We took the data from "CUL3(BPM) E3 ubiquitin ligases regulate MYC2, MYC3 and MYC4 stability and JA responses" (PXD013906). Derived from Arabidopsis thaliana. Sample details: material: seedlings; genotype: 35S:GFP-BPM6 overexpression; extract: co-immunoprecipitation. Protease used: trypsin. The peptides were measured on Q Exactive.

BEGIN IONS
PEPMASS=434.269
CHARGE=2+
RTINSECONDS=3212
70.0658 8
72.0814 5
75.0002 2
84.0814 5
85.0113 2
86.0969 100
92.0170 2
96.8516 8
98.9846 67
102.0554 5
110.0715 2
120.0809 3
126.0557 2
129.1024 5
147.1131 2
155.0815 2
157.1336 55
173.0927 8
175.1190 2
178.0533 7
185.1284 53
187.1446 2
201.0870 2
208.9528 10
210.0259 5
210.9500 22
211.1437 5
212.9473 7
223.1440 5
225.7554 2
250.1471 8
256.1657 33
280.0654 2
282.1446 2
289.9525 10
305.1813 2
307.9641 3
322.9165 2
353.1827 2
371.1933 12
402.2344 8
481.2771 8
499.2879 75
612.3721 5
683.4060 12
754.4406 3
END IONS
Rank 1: LAALPPSAK
Estimated probability: 0.99
Formula: C40H70N10O11
Calculated monoisotopic mass: 866.5226 Da
Intensity explained: 67%
Bonds covered: 7 of 8
Species: Arabidopsis thaliana
Peaks accounted for: 147.1131 y_1, 305.1813 y_3, 402.2344 y_4, 499.2879 y_5, 250.1471 y_5^2+, 612.3721 y_6, 683.4060 y_7, 754.4406 y_8, 185.1284 b_2, 256.1657 b_3, 129.1024 y_1-18, 481.2771 y_5-18, 157.1336 a_2, 211.1437 internal-LP, 282.1446 internal-PPS, 353.1827 internal-PPSA, 70.0658 immonium P, 84.0814 immonium K-17, 86.0969 immonium L/I